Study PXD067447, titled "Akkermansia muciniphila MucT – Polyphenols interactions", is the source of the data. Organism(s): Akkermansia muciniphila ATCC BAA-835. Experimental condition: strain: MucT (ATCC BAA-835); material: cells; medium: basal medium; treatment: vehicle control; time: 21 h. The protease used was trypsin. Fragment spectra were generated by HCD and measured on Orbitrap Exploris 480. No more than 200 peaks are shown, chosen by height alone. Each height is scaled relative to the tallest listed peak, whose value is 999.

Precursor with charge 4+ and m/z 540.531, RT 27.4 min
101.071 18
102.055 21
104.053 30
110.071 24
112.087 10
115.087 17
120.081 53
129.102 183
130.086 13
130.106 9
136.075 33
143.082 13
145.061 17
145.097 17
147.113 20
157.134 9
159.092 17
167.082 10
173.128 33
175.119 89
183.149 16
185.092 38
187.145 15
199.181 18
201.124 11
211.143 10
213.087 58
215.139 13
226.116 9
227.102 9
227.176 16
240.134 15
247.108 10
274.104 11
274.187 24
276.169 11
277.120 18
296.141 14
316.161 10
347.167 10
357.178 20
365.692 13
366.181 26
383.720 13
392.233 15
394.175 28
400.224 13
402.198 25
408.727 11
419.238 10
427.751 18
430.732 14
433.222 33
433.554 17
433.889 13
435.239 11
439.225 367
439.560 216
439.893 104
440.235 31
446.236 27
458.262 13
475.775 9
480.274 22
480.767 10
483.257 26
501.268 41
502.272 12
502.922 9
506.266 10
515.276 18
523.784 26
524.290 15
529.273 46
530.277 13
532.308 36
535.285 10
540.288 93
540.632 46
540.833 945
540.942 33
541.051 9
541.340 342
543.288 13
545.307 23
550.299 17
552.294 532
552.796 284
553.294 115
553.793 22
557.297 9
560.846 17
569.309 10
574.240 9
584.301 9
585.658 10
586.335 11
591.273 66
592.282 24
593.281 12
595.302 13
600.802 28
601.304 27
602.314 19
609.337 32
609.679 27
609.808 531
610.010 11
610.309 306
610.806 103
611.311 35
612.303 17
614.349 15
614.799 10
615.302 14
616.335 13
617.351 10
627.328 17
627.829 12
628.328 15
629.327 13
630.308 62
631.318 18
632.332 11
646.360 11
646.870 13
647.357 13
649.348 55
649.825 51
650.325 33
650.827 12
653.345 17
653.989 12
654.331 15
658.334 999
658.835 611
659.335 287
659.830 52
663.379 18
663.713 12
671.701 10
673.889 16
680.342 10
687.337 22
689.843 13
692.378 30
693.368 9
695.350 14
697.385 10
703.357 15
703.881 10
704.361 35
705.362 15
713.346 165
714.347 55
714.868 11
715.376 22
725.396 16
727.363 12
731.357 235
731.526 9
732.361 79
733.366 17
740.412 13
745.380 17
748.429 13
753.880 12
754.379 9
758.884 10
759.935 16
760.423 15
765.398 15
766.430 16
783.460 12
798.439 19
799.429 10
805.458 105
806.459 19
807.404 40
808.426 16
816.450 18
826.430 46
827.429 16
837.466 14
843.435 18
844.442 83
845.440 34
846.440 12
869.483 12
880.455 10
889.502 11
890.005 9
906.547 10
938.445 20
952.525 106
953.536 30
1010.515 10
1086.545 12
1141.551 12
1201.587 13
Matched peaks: imm E (102.055) | imm M (104.053) | imm R-NH3 (112.087) | b(2) (145.061) | y(1) (175.119) | int(LP-CO) (183.149) | int(PD-CO) (185.092) | int(TL-CO) (187.145) | int(LP) (211.143) | int(PD) (213.087) | int(TL) (215.139) | b(3) (274.104) | y(5)++ (296.141) | b(7)-H2O++ (357.178) | b(7)++ (366.181) | b(4) (402.198) | y(7)++ (430.732) | y(12)+++ (439.225) | y(12)+++ isotope (439.560) | y(12)+++ 2nd isotope (439.893) | int(KVET) (458.262) | b(5)-H2O (483.257) | b(5) (501.268) | b(5) isotope (502.272) | y(9)-NH3++ (515.276) | y(9)++ (523.784) | y(9)++ isotope (524.290) | y(10)-H2O++ (543.288) | y(10)++ (552.294) | y(10)++ isotope (552.796) | y(10)++ 2nd isotope (553.294) | y(10)++ 3rd isotope (553.793) | y(5) (591.273) | y(5) isotope (592.282) | y(5) 2nd isotope (593.281) | a(6) (602.314) | y(11)++ (609.808) | y(11)++ isotope (610.309) | y(11)++ 2nd isotope (610.806) | y(11)++ 3rd isotope (611.311) | b(6)-H2O (612.303) | b(6) (630.308) | y(12)-NH3++ (649.825) | y(12)-NH3++ isotope (650.325) | y(12)-NH3++ 2nd isotope (650.827) | y(12)++ (658.334) | y(12)++ isotope (658.835) | y(12)++ 2nd isotope (659.335) | y(6)-NH3 (687.337) | a(7) (703.357) | y(6) (704.361) | y(6) isotope (705.362) | b(7)-H2O (713.346) | b(7)-H2O isotope (714.347) | b(7) (731.357) | b(7) isotope (732.361) | b(7) 2nd isotope (733.366) | y(14)++ (765.398) | a(8) (816.450) | b(8)-H2O (826.430) | b(8)-H2O isotope (827.429) | y(7)-NH3 (843.435) | b(8) (844.442) | b(8) isotope (845.440) | b(8) 2nd isotope (846.440) | y(10)-NH3 (1086.545) | y(11)-NH3 (1201.587)
ID: SGEKVETLPDGSVRIPGMMR (almost certain)
PTMs: none | Elemental formula: C90H155N27O30S2 | Calculated monoisotopic mass: 2158.0875 Da | Share of listed intensity explained: 62% | Cleavages seen: 14 of 19 | Source protein: HlyC/CorC family transporter (Amuc_0381, B2UNA8) | Neutral mass: 2158.095 Da | Stretches of unproven order: S1-G2, S12-V13, P16-M19